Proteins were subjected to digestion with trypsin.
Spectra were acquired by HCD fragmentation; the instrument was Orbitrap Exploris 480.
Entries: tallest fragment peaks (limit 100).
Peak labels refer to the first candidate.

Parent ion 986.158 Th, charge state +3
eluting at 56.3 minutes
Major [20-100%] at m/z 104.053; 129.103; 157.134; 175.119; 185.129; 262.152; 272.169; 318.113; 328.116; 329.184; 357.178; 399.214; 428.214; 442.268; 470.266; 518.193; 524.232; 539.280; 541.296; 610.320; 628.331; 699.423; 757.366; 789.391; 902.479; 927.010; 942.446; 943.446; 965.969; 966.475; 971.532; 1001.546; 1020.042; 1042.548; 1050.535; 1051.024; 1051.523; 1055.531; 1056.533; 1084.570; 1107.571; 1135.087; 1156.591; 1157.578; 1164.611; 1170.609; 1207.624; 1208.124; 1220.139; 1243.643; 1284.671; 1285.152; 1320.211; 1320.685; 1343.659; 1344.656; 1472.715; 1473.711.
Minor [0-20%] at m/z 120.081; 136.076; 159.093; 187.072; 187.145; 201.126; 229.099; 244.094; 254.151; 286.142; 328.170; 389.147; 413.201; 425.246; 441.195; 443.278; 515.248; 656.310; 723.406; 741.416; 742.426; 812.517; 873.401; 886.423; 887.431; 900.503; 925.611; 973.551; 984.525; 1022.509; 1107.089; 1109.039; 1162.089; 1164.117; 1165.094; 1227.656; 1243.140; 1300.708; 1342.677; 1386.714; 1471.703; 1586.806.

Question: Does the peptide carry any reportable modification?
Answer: None to report.

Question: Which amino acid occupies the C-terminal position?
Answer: R (arginine).

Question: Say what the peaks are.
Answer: 1170.609 = y23²⁺; 1135.087 = y22²⁺; 1220.139 = y24²⁺; 927.010 = y18²⁺; 1020.042 = y20²⁺; 1284.671 = y25²⁺; 318.113 = b3; 518.193 = b5; 1084.570 = y21²⁺; 175.119 = y1; 1042.548 = y10; 971.532 = y9; 104.053 = imm(M); 389.147 = b4; 900.503 = y8; 984.525 = y19²⁺; 1162.089 = y23-NH3²⁺; 187.072 = b2; 1227.656 = y12

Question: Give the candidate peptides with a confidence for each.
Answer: {"DAMAEVATEADGIARDLNAAANELAAQVR": "99%"}
Further peaks fit a co-eluting peptide: LAGDIASILGISADAIEWTLGQTQEHSR (3+, m/z 984.84): 185.129 = b2; 262.152 = y2; 357.178 = b4; 399.214 = y3; 470.266 = b5; 628.331 = b7; 741.416 = b8; 757.366 = y6; 942.446 = y8; 1055.531 = y9; 1471.703 = y12